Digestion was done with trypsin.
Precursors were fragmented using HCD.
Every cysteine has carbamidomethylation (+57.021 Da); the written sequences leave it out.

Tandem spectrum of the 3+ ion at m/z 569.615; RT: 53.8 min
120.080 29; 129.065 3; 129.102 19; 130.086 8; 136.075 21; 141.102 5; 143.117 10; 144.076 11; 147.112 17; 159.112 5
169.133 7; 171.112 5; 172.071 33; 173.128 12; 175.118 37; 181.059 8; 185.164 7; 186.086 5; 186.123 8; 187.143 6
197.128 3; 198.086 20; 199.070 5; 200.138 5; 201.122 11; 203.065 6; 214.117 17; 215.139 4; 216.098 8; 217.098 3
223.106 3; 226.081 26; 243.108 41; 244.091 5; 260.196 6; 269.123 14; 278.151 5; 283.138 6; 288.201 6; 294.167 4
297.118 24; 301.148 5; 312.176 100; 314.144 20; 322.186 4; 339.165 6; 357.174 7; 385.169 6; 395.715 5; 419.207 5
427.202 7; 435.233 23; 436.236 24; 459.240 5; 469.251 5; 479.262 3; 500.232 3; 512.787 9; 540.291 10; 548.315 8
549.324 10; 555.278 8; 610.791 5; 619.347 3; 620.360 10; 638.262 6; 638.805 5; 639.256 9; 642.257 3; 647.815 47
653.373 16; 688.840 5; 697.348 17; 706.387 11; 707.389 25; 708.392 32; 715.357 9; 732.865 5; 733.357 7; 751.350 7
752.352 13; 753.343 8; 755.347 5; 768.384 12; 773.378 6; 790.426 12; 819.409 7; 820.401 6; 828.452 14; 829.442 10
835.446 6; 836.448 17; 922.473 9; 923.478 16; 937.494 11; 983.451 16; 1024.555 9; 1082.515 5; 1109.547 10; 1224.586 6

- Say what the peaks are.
  120.080 is imm F; 143.117 is int. AV-28; 144.076 is a1; 171.112 is int. AV; 172.071 is b1; 175.118 is y1; 186.086 is int. GQ; 226.081 is b2-17; 243.108 is b2; 294.167 is y2-18; 297.118 is b3-17; 312.176 is y2; 314.144 is b3; 395.715 is y6^2; 427.202 is y3; 469.251 is y7^2; 479.262 is int. HLLD; 540.291 is y4; 555.278 is y9^2; 610.791 is y10-17^2; 638.805 is y11-18^2; 647.815 is y11^2; 653.373 is y5; 688.840 is y12-17^2; 697.348 is y12^2; 732.865 is y13^2; 768.384 is y14^2; 790.426 is y6; 937.494 is y7; 1109.547 is y9

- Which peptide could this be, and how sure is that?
  [Carbamyl]-QAAVGQGDFHLLDHR, probability 99%